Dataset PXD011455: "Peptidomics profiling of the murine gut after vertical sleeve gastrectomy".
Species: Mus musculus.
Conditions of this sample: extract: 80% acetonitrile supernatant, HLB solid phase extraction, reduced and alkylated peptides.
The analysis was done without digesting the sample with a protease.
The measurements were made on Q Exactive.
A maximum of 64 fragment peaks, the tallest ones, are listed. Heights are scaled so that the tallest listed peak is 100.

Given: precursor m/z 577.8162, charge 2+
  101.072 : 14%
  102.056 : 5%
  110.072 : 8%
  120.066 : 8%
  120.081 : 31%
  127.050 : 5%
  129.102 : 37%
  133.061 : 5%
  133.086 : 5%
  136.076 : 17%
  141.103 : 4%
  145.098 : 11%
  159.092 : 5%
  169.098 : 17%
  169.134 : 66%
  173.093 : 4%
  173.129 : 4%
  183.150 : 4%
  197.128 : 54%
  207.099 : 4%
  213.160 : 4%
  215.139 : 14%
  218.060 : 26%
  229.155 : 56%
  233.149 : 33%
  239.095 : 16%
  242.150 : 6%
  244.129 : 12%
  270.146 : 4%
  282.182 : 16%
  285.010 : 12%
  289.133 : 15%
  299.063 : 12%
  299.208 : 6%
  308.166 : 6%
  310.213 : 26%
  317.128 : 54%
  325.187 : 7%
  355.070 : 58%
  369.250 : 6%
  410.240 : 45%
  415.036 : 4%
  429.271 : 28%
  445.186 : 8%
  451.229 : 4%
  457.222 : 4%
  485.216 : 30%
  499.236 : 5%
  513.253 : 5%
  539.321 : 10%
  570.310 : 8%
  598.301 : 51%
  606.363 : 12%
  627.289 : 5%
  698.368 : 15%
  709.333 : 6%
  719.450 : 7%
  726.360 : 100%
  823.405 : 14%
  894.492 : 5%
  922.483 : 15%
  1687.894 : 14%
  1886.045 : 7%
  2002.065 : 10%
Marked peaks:
  101.072 imm. Q
  102.056 y1-H2O
  120.066 y1
  215.139 y2-H2O
  218.060 b2
  233.149 y2
  282.182 int(PAI)
  289.133 a3
  310.213 int(PVL)
  317.128 b3
  325.187 int(QPV)
  410.240 int(PAIQ)
  429.271 y4
  457.222 a5
  485.216 b5
  539.321 y5-H2O
  570.310 a6
  598.301 b6
  606.363 int(PAIQPV)
  698.368 a7
  709.333 b7-NH3
  726.360 b7
  894.492 a9
  922.483 b9
Top candidate: C(cam)GVPAIQPVLT
Chance of being right: 99%
Mods: carbamidomethylation on C1
Elemental formula: C51H87N13O15S
Precursor mass error: +1.1 ppm
Explained intensity: 49%
Bonds covered: 7 of 10
Source protein: Chymotrypsinogen B (Ctrb1, Q9CR35)
Location: 19-29
Precursor neutral mass: 1153.618 Da
Order not fixed by the main ion series: C1-G2, P4-A5, P8-V9